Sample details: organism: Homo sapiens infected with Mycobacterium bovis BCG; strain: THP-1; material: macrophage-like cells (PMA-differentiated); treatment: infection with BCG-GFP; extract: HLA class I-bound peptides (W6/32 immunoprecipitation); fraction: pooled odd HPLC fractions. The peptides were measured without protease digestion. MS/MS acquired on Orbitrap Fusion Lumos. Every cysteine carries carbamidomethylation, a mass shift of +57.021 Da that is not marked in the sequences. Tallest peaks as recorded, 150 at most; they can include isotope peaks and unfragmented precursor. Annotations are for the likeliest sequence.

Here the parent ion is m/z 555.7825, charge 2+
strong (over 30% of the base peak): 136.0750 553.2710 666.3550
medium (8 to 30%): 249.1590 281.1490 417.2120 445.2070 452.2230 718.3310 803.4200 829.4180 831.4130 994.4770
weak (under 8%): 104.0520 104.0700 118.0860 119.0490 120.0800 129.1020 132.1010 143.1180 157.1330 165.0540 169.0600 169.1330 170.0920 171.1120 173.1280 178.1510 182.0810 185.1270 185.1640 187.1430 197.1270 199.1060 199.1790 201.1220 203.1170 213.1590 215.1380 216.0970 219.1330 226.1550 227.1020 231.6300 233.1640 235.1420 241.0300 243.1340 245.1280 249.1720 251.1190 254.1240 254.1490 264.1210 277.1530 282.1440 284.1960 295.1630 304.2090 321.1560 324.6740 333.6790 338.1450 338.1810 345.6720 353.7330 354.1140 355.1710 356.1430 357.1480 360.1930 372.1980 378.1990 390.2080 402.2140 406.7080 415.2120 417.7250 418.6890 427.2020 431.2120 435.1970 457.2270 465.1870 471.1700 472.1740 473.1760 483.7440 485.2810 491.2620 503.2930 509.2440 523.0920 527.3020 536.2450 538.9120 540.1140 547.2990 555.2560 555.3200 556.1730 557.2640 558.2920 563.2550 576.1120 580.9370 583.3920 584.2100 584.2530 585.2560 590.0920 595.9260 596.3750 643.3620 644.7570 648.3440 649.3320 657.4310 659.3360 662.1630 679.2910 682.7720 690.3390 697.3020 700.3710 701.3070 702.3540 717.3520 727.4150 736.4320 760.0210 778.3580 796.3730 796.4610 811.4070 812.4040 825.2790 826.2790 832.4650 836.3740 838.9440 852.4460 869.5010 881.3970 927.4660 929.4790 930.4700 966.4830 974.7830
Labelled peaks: y1 182.08, y2 338.18, y3 452.22, y4 553.27, y5 666.36, y5^2 333.68, y6 829.42, y6^2 415.21, b2 169.06, b3 282.14, b4 445.21, b5 558.29, b6 659.34, b8 929.48, y2-NH3 321.16, y3-NH3 435.20, y4-NH3 536.25, y5-H2O 648.34, y5-NH3 649.33, y5-H2O^2 324.67, y6-H2O 811.41, y8-H2O^2 491.26, a3 254.15, a4 417.21, GI-CO internal 143.12, GI internal 171.11, LT-CO internal 187.14, LT-H2O internal 197.13, LT internal 215.14, TN internal 216.10, IY-CO internal 249.16, IY internal 277.15, YLT-H2O internal 360.19, TNR internal 372.20, YLT internal 378.20, LTNR internal 485.28, immonium Y 136.08, y6-H2O isotope 812.40
Top candidate: (pyro)-QGIYLTNRY 99%
Formula: C51H75N13O15
Mass error: -0.1 ppm
Measured neutral mass: 1109.550 Da
Order not fixed by the main ion series: Q1-G2